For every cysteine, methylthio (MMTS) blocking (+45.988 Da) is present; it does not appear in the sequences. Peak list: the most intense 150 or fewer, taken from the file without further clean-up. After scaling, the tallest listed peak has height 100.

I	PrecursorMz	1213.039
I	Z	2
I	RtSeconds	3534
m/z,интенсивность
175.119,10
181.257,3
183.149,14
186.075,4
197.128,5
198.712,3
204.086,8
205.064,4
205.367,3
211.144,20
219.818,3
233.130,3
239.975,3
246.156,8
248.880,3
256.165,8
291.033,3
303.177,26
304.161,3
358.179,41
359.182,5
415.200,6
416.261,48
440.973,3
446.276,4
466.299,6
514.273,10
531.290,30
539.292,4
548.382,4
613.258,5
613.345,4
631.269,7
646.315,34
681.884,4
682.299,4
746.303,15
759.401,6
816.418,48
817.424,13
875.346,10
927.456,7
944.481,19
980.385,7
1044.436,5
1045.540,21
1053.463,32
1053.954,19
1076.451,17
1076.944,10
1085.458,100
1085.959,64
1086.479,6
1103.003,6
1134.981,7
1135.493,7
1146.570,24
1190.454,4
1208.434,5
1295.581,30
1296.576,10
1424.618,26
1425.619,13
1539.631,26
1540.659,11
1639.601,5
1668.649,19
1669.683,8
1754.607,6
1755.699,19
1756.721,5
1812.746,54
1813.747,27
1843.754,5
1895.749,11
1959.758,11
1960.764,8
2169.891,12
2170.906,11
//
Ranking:
#1 GVVPLM(ox)GSEDECTTQGLDDLGAR 0.99
PTMs: oxidation on M6
Intensity explained: 81%
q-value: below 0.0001
Taxon: Diaphorina citri
Fragment assignments: 175.119: y1, 246.156: y2, 303.177: y3, 416.261: y4, 531.290: y5, 646.315: y6, 759.401: y7, 816.418: y8, 944.481: y9, 1045.540: y10, 1146.570: y11, 1295.581: y12, 1424.618: y13, 1539.631: y14, 1668.649: y15, 1755.699: y16, 1812.746: y17, 1959.758: y18, 980.385: y18²⁺, 2169.891: y20, 1085.458: y20²⁺, 1134.981: y21²⁺, 256.165: b3, 466.299: b5, 613.345: b6, 927.456: y9-NH3, 1053.463: y20-CH4SO²⁺, 1076.451: y20-H2O²⁺, 183.149: internal PL-CO, 197.128: internal VP, 205.064: internal M(ox)G, 211.144: internal PL, 358.179: internal PLM(ox), 415.200: internal PLM(ox)G, 359.182: internal PLM(ox) isotope, 817.424: y8 isotope, 1076.944: y20-H2O²⁺ isotope, 1085.959: y20²⁺ isotope, 1296.576: y12 isotope, 1425.619: y13 isotope, 1813.747: y17 isotope, 1960.764: y18 isotope, 2170.906: y20 isotope

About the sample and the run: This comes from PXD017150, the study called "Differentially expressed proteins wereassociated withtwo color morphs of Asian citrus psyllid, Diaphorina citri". The origin of the sample is Diaphorina citri. Protein cleavage by trypsin. The measurements were made on Q Exactive.